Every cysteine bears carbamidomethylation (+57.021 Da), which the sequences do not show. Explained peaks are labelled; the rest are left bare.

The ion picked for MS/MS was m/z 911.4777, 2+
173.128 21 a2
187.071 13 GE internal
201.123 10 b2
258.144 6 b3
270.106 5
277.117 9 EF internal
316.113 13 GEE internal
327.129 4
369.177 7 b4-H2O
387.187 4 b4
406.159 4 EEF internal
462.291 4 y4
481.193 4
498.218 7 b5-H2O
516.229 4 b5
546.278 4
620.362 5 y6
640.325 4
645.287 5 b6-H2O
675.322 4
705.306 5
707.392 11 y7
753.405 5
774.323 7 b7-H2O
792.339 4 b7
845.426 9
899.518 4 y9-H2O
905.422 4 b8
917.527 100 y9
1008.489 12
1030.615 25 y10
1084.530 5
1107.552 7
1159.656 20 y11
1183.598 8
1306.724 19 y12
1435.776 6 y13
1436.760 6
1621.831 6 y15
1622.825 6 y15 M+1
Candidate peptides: {"SIGEEFELPISSATTIK": "99%"}
Molecular formula: C81H132N18O29; Mass error: +0.0 ppm; Explained intensity: 80%; Species: Homo sapiens; Order not shown by the fragments: S1-I2, P9-I10, S12-A13, T14-K17

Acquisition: The sample derives from Homo sapiens. Tandem mass spectra were obtained by HCD.